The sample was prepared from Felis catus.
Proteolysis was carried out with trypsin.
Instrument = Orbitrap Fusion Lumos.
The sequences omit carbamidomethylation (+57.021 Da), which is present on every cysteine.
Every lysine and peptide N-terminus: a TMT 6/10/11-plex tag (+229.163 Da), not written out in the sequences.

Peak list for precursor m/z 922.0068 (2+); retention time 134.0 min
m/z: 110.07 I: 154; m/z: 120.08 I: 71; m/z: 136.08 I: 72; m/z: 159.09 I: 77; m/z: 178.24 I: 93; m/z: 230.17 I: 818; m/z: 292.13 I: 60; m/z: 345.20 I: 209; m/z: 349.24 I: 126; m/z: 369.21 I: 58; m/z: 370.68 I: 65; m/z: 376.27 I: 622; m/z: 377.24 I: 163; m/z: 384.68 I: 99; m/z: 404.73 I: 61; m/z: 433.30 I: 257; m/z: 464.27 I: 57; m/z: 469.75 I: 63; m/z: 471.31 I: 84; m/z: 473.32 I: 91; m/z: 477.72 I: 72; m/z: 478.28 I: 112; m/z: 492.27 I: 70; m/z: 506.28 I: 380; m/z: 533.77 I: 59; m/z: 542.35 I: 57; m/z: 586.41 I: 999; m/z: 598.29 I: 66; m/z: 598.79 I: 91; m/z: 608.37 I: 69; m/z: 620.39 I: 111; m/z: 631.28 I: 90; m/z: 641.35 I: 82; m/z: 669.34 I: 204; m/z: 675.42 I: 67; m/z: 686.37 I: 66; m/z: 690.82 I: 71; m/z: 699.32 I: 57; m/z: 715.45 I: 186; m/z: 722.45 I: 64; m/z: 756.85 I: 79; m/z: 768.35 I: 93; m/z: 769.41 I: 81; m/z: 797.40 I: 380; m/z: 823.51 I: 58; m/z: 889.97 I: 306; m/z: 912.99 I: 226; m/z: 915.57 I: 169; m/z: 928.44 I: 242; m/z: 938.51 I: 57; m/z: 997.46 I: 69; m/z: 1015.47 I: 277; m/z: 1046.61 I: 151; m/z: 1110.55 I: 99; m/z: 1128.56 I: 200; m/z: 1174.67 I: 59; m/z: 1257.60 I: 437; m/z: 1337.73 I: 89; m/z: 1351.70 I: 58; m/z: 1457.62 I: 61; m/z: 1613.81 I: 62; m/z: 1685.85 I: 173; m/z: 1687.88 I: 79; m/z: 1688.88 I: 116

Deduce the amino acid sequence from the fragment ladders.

The neutral mass is 1841.999 Da for the 2+ precursor at m/z 922.0068.

y ions, from the C-terminus, starting at water plus a proton (19.018):
y1 376.27: +357.25 = K(+229.16)
y3 586.41: +210.14 = tentatively L/I + P, order unknown
y4 715.45: +129.04 = E
y6 915.57: +200.12 = tentatively L/I + S, or T + V, order unknown
y7 1046.61: +131.04 = M
y8 1174.67: +128.06 = Q
y9 1337.73: +163.06 = Y
From the last y ion up to MH+: 505.28 = tentatively E + F, after taking off the terminal +229.16, order unknown

Reading from the N-terminal end, the b series starts at a proton (1.007):
b1 377.24: +376.23 = F with the terminal +229.16
b2 506.28: +129.04 = E
b3 669.34: +163.06 = Y
b4 797.40: +128.06 = Q
b5 928.44: +131.04 = M
b6 1015.47: +87.03 = S
b7 1128.56: +113.09 = L/I
b8 1257.60: +129.04 = E
Last b ion to whole peptide (MH+, less water): 567.40 = unidentified residues

Sequence with mass gaps: FEYQMSLE[gap 210.14]K. L = Leu or Ile.

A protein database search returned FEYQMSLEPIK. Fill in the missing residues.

210.14: PI, 210.137 by calculation
Whole peptide: calculated 1842.000 Da, measured 1841.999.

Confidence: 99%
Annotated peaks: 120.08 is imm. F, 136.08 is imm. Y, 230.17 is intact tag, 292.13 is internal YQ, 349.24 is a1+, 376.27 is y1+, 377.24 is b1+, 478.28 is a2+, 506.28 is b2+, 586.41 is y3+, 641.35 is a3+, 669.34 is b3+, 715.45 is y4+, 769.41 is a4+, 797.40 is b4+, 915.57 is y6+, 928.44 is b5+, 997.46 is b6-H2O+, 1015.47 is b6+, 1046.61 is y7+, 1110.55 is b7-H2O+, 1128.56 is b7+, 1174.67 is y8+, 1257.60 is b8+, 1337.73 is y9+